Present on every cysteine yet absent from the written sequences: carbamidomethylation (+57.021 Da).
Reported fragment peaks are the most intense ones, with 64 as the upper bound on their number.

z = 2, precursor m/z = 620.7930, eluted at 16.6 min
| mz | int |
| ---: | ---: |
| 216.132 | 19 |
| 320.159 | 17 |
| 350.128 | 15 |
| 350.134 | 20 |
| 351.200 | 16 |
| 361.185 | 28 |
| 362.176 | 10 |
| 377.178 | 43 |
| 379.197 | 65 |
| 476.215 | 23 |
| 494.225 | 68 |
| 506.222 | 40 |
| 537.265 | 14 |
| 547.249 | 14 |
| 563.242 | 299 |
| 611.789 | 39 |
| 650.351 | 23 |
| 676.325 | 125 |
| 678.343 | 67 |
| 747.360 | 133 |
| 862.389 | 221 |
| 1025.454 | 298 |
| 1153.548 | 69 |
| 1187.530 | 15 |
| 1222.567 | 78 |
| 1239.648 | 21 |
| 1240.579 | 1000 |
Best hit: SKYDAIGESDR - very high, 99%
PTMs: none | Formula: C51H81N15O21 | Intensity explained: 93% | Cleavages seen: 8 of 10 | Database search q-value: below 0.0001 | Stretches of unproven order: S9-R11
Ions assigned: 377.178: y3 | 506.222: y4 | 563.242: y5 | 676.325: y6 | 747.360: y7 | 862.389: y8 | 1025.454: y9 | 1153.548: y10 | 216.132: b2 | 379.197: b3 | 494.225: b4 | 678.343: b6 | 361.185: b3-H2O | 362.176: b3-NH3 | 547.249: b5-H2O | 351.200: a3 | 650.351: a6 | 611.789: precursor-H2O²⁺ | 1240.579: precursor | 350.134: internal-YDA

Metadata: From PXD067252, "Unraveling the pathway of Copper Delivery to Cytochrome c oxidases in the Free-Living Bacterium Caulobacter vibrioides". Biological source: Caulobacter vibrioides NA1000. Sample details: strain: NA1000; material: whole cells. Digestion: trypsin. Measurements were performed with timsTOF Pro as the instrument.